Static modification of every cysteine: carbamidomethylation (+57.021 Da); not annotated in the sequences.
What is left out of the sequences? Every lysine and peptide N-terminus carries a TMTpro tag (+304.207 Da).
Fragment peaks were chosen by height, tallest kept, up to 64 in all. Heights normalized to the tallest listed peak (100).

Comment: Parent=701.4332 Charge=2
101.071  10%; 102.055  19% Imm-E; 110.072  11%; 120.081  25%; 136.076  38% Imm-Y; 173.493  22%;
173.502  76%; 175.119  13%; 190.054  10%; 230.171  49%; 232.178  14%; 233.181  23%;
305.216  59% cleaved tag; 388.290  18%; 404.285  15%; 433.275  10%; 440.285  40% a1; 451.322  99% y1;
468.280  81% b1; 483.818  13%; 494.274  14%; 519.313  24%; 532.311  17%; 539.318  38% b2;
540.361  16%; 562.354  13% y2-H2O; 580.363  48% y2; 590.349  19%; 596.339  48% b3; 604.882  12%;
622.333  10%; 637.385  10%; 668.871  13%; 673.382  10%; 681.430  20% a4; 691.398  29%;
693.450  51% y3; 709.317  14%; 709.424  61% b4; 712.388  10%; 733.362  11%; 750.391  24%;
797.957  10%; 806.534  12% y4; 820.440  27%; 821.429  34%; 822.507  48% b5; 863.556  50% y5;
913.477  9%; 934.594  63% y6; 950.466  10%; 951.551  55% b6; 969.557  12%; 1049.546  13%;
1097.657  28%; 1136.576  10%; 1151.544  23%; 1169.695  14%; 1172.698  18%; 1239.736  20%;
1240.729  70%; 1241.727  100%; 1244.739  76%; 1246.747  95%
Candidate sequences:
1) YAGLLEK, high, 99%
Modifications: only the fixed ones
Chemical formula: C53[13C]14H110N10[15N]4O17
Backbone bonds with an ion: 6 of 6
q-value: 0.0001
Taxon: Mus musculus
Observed mass: 1400.852 Da
Order not fixed by the main ion series: none

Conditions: Material from Mus musculus was analysed. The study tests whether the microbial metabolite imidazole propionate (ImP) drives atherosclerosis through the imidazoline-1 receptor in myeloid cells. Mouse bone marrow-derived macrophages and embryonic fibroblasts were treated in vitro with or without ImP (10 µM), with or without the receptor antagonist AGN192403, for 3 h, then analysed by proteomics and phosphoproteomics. Enzyme used for proteolysis: trypsin. Fragment spectra were generated by HCD and measured on Orbitrap Fusion.